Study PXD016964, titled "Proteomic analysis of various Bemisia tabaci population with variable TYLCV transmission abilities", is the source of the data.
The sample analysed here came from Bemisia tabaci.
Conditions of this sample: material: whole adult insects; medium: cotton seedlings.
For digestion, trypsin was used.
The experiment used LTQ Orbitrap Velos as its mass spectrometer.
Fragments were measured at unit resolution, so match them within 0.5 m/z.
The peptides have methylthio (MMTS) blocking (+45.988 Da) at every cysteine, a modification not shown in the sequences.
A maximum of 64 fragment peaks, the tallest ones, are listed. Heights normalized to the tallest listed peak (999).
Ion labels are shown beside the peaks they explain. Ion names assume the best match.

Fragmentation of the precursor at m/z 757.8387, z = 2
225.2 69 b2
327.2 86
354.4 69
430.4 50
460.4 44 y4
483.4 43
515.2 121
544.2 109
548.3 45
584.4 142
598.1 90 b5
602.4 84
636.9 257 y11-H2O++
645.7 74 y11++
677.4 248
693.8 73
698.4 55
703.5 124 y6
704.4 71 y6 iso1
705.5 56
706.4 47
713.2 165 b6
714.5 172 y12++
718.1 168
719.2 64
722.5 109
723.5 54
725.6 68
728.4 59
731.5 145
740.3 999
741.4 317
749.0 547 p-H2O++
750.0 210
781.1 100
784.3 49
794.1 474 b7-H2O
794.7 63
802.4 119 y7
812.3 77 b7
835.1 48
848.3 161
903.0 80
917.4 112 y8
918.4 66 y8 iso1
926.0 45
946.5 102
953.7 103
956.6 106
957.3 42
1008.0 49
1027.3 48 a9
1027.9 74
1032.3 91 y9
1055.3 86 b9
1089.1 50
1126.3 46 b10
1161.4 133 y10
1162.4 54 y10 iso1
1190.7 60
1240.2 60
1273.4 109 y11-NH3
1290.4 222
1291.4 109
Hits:
- SHEEDDVNEANKK - 99%
Elemental formula: C60H95N19O27; Calculated monoisotopic mass: 1513.6645 Da; Precursor error: -1.1 ppm; Backbone bonds with an ion: 9 of 12; Protein match: Pseudouridylate synthase 1 homolog (BEMITA_LOCUS7606, A0A9P0F249); Protein positions: 43-55